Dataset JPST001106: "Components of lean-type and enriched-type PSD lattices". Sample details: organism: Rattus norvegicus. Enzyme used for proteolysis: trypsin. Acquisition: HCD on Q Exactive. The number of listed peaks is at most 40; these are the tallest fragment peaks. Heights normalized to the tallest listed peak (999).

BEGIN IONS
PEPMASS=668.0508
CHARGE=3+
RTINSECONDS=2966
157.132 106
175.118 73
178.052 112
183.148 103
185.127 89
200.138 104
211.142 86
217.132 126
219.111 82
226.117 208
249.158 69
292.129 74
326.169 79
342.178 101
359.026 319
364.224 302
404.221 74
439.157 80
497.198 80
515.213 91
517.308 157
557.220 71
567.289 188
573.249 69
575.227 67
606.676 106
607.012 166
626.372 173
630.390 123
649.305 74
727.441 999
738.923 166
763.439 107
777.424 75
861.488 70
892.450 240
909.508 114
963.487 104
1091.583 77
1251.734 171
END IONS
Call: IAPPFPQPLDAKPLLTQR (0.90)
Modified residues: none | Chemical formula: C94H152N24O24 | Theoretical neutral mass: 2001.1411 Da | Error: -5.3 ppm | Explained intensity: 65% | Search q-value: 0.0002 | Precursor neutral mass: 2001.131 Da
Explained peaks:
727.441 → y6
364.224 → y6^2
226.117 → internal-PQ
567.289 → internal-PPFPQ
626.372 → y11^2
1251.734 → y11
738.923 → y13^2
607.012 → y16^3+i
517.308 → y4
630.390 → y5
909.508 → y16^2
157.132 → a2
606.676 → y16^3
200.138 → internal-AK
183.148 → internal-PL-CO
342.178 → internal-PPF
185.127 → b2
211.142 → internal-PL
326.169 → internal-PLD
404.221 → y3
175.118 → y1